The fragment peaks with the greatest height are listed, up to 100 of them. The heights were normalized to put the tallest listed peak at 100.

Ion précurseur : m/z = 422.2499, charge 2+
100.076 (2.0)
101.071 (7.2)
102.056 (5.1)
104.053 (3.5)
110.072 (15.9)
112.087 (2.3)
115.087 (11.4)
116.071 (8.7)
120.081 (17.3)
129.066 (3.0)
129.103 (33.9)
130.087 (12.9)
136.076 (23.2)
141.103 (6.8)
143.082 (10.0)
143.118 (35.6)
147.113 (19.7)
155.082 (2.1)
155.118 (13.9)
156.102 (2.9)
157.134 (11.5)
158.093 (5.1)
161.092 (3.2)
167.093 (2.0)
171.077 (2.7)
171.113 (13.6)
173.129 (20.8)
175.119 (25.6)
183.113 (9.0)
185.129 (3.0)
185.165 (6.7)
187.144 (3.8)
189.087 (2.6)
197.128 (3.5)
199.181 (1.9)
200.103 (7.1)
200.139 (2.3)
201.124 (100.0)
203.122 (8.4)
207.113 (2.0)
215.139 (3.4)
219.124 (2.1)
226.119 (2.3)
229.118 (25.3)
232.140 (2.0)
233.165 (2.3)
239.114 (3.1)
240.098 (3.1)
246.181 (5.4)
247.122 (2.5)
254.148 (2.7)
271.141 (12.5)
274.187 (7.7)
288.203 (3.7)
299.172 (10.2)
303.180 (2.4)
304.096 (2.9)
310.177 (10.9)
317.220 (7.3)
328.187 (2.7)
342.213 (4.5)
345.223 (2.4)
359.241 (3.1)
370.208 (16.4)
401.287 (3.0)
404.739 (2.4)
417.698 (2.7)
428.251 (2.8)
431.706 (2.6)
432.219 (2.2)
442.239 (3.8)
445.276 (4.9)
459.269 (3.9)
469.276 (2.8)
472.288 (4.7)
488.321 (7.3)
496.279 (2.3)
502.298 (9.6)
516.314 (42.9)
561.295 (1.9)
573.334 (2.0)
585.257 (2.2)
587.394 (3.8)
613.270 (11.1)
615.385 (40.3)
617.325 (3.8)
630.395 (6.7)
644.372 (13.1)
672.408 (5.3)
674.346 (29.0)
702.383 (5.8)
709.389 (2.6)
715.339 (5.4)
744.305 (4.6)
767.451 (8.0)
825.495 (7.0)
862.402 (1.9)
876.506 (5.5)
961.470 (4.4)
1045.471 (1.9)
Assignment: DIVAQAVK
Confidence: likely, 70%
Runners-up: DLVAQAVK - unlikely, 25%
These differ only by I and L, which have the same mass.
Labelled peaks under the best match: 201.12 a2, 516.31 y5, 615.39 y6, 129.10 y1-H2O, 229.12 b2, 147.11 y1, 370.21 int(VAQA), 130.09 y1-NH3, 271.14 int(AQA), 310.18 b3-H2O, 299.17 int(VAQ), 317.22 y3, 101.07 imm Q, 246.18 y2, 445.28 y4, 428.25 y4-NH3, 328.19 b3

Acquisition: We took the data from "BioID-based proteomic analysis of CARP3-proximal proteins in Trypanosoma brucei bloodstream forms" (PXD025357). The material is from Trypanosoma brucei. Experimental condition: material: cells; time: bloodstream form. Digestion: trypsin. The instrument used was Q Exactive. Processing: isotope clusters collapsed and converted to charge 1; other peaks left as measured.